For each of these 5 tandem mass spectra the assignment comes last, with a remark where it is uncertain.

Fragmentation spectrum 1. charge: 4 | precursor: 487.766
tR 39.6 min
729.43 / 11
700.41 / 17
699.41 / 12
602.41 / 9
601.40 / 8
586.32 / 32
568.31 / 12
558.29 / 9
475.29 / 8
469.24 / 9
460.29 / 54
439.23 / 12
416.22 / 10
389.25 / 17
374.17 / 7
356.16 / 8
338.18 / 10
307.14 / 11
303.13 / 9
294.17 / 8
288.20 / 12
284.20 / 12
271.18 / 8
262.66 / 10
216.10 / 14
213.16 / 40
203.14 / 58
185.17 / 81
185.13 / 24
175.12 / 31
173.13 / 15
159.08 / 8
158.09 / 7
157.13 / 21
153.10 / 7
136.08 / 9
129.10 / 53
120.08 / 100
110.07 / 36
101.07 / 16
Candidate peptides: {"KAASDIAMTELPPTHPIR": "35%", "VTNVDEEKQRM(ox)LLSLR as its M+1 isotope": "5%"}
More than one sequence is compatible with the scan.
Precursor neutral mass: 1947.035 Da
Peak labels, assuming the first:
| m/z | ion |
|---|---|
| 110.07 | immonium H |
| 586.32 | b6 |
| 175.12 | y1 |
| 568.31 | b6-H2O |
| 288.20 | y2 |
| 271.18 | b3 |
| 158.09 | y1-NH3 |

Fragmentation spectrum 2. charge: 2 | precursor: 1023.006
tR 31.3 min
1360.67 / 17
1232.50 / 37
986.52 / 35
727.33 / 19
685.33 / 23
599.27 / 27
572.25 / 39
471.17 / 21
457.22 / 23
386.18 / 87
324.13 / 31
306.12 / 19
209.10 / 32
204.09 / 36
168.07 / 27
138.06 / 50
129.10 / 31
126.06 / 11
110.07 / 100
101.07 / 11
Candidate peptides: {"TFHADIC(cam)TLPEDEKQIK": "90%"}
Formula: C89H141N23O30S; Calculated monoisotopic mass: 2043.9935 Da; Precursor neutral mass: 2043.997 Da
Peak labels:
| m/z | ion |
|---|---|
| 110.07 | immonium H |
| 386.18 | b3 |
| 572.25 | b5 |
| 986.52 | y8 |
| 209.10 | internal HA |
| 129.10 | y1-H2O |
| 324.13 | internal HAD |
| 599.27 | internal PEDEK |
| 685.33 | b6 |
| 457.22 | b4 |
| 471.17 | internal PEDE |
| 727.33 | internal PEDEKQ |
| 1360.67 | y11 |
| 101.07 | immonium Q |

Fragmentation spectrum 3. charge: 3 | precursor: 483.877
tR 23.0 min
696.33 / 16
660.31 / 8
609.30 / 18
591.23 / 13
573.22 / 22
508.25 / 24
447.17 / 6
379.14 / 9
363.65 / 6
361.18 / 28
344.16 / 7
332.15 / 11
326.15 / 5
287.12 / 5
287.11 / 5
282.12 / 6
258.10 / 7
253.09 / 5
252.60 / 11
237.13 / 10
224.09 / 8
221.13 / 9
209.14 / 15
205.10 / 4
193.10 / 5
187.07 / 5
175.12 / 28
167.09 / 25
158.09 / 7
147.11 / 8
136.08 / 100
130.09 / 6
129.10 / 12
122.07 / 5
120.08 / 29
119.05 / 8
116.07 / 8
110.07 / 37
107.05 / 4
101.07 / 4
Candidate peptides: {"(cam)-HHDGSYSTFGER": "65%", "HH(cam)DGSYSTFGER": "5%", "H(cam)HDGSYSTFGER": "5%"}
The site of the modification is ambiguous.
Precursor neutral mass: 1448.609 Da
Peak labels, assuming the first:
| m/z | ion |
|---|---|
| 136.08 | immonium Y |
| 110.07 | immonium H |
| 120.08 | immonium F |
| 361.18 | y3 |
| 175.12 | y1 |
| 167.09 | a1 |
| 508.25 | y4 |
| 573.22 | b5-H2O |
| 609.30 | y5 |
| 696.33 | y6 |
| 591.23 | b5 |
| 252.60 | b4++ |
| 332.15 | b2 |
| 224.09 | b3++ |
| 158.09 | y1-NH3 |
| 344.16 | y3-NH3 |
| 447.17 | b3 |
| 287.11 | b5-H2O++ |
| 187.07 | internal GE |
| 253.09 | internal HD |
| 205.10 | internal FG |

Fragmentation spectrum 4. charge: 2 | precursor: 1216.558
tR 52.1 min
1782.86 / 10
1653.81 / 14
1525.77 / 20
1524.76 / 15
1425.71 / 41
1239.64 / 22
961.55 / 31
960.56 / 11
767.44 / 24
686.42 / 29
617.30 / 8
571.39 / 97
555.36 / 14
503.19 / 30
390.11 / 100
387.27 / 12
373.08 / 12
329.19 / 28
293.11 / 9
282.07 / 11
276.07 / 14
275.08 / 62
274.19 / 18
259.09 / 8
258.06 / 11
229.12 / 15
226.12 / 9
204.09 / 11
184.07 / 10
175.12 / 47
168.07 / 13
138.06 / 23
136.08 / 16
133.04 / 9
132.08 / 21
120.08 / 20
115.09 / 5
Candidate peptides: {"NC(cam)DLFEEVGEYDFQN(deam)ALIVR": "99%"}
Formula: C107H158N26O37S; Calculated monoisotopic mass: 2431.1002 Da; Precursor neutral mass: 2431.101 Da
Peak labels:
| m/z | ion |
|---|---|
| 390.11 | b3 |
| 571.39 | y5 |
| 275.08 | b2 |
| 175.12 | y1 |
| 1425.71 | y12 |
| 961.55 | y8 |
| 503.19 | b4 |
| 686.42 | y6 |
| 1239.64 | y10 |
| 1525.77 | y13 13C |
| 120.08 | immonium F |
| 274.19 | y2 |
| 136.08 | immonium Y |
| 1524.76 | y13 |
| 229.12 | internal DL |
| 276.07 | internal C(cam)D |
| 1653.81 | y14 |
| 373.08 | b3-NH3 |
| 387.27 | y3 |
| 258.06 | b2-NH3 |
| 1782.86 | y15 |
| 293.11 | internal EY |
| 133.04 | immonium C(cam) |
| 259.09 | internal EE |

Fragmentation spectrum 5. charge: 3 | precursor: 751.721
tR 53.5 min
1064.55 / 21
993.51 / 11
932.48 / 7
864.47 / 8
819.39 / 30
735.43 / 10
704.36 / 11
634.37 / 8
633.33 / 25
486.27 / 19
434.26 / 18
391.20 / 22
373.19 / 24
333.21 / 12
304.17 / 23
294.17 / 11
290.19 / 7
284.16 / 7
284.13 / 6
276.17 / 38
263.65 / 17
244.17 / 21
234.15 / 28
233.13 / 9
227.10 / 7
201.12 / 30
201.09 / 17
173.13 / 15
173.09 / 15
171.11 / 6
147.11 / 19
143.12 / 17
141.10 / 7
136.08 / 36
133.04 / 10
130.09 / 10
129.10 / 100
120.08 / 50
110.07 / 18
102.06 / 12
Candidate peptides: {"(cam)-VFSLEADLSGIAEETSLTVSK": "75%"}
Precursor neutral mass: 2252.141 Da
Peak labels:
| m/z | ion |
|---|---|
| 129.10 | a1 |
| 120.08 | immonium F |
| 276.17 | a2 |
| 201.12 | internal SL |
| 819.39 | b7 |
| 234.15 | y2 |
| 633.33 | b5 |
| 373.19 | b3-H2O |
| 304.17 | b2 |
| 391.20 | b3 |
| 1064.55 | y10 |
| 486.27 | b4-H2O |
| 147.11 | y1 |
| 434.26 | y4 |
| 143.12 | internal GI-CO |
| 201.09 | internal EA |
| 173.13 | internal SL-CO |
| 173.09 | internal EA-CO |
| 102.06 | immonium E |
| 333.21 | y3 |
| 704.36 | b6 |
| 993.51 | y9 |
| 130.09 | y1-NH3 |
| 735.43 | y7 |
| 864.47 | y8 |
| 634.37 | y6 |
| 932.48 | b8 |
| 171.11 | internal GI |

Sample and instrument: Sample origin: Equus caballus. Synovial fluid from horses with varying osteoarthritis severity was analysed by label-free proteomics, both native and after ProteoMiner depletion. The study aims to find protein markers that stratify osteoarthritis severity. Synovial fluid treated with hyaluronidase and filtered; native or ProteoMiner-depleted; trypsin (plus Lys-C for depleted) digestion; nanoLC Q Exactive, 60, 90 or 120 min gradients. Digestion enzyme: trypsin. Spectra were acquired on Q Exactive.